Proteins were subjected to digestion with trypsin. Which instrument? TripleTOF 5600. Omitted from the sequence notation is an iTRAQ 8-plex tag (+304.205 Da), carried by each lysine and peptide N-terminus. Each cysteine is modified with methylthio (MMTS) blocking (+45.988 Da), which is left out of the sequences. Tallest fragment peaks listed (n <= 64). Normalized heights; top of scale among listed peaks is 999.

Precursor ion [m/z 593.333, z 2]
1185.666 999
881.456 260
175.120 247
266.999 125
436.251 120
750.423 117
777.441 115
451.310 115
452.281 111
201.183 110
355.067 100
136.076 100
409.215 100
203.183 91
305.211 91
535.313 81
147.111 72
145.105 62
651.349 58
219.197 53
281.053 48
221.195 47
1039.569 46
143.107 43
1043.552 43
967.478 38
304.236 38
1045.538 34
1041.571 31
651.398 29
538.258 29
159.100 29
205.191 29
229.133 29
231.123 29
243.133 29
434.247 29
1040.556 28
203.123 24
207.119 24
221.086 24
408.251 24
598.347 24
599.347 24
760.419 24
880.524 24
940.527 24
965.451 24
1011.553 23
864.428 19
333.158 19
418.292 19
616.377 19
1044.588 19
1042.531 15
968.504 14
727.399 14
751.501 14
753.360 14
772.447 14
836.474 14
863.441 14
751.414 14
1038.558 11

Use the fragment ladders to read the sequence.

Neutral mass 1184.651 Da (precursor m/z 593.333, 2+).

From a start of water plus a proton (19.018), the y ions read from the C-terminal end:
y1 175.120: +156.102 = R
y3 409.215: +234.095 = a gap that fits A + Y, or F + S, or H + P (order open)
y4 538.258: +129.043 = E
y5 651.349: +113.091 = L/I
y6 750.423: +99.074 = V
Taking the last y ion from MH+ leaves 435.24 = M with the terminal +304.21

b ladder, starting at 1.007 for a proton, read from the N-terminus:
b1 436.251: +435.244 = M with the terminal +304.21
b2 535.313: +99.062 = V
b4 777.441: +242.128 = a gap that fits E + L/I (order open)
b6 1011.553: +234.112 = a gap that fits A + Y, or F + S, or H + P (order open)
End of the b ladder to MH+ - H2O: 156.10 = R

That gives MVLE[234.112]R; these steps do not settle the rest. Any L could be I.

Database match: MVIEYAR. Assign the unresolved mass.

YA accounts for the 234.112 gap (calc. 234.100).
Whole peptide: calculated 1184.653 Da, measured 1184.651.

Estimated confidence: near certain, 99%
Peak assignments: 136.076 imm(Y) | 175.120 y1 | 229.133 y2-NH3 | 305.211 intact tag | 408.251 a1 | 409.215 y3 | 436.251 b1 | 535.313 b2 | 538.258 y4 | 651.349 y5 | 750.423 y6 | 777.441 b4 | 940.527 b5 | 1011.553 b6 | 1185.666 prec